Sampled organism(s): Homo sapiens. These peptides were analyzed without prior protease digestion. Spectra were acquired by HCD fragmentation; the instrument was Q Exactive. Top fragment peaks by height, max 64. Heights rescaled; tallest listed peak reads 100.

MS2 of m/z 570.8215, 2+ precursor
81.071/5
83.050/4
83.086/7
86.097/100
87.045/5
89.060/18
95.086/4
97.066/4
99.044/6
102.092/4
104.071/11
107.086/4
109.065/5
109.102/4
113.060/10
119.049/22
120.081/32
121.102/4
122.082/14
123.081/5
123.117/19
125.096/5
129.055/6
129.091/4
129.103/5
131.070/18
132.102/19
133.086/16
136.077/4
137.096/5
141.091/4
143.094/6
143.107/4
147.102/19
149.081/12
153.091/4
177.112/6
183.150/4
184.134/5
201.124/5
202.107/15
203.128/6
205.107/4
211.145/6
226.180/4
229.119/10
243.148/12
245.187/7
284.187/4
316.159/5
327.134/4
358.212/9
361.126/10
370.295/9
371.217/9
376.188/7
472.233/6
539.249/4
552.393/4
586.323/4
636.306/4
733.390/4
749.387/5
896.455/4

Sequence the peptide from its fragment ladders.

Given a precursor m/z of 570.8215 and a charge of 2+, the neutral mass equals 1139.628 Da.

b ladder, read from the N-terminal end, beginning with a proton (1.007):
b2 229.119: +228.112 = tentatively D + L/I, or E + V, or M + P, order unknown
b3 376.188: +147.069 = F
b4 539.249: +163.061 = Y
b5 636.306: +97.057 = P
b6 749.387: +113.081 = L/I
b7 896.455: +147.068 = F
What is left from the last b ion to MH+ less water: 226.17 = perhaps L/I + L/I

Reading, N- to C-terminus: {228.112}FYPLF{226.17} (unresolved stretches are given as masses). Mass does not tell L from I, so L stands for either.

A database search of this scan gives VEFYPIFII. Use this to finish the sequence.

228.112: VE, 228.111 by calculation
226.17: II, 226.168 by calculation
Whole peptide: calculated 1139.627 Da, measured 1139.628.

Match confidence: almost certain
Identified fragments: 132.102 -> y1, 245.187 -> y2, 229.119 -> b2, 376.188 -> b3, 539.249 -> b4, 636.306 -> b5, 749.387 -> b6, 896.455 -> b7, 201.124 -> a2, 358.212 -> int. PIF, 86.097 -> immonium L/I, 120.081 -> immonium F, 136.077 -> immonium Y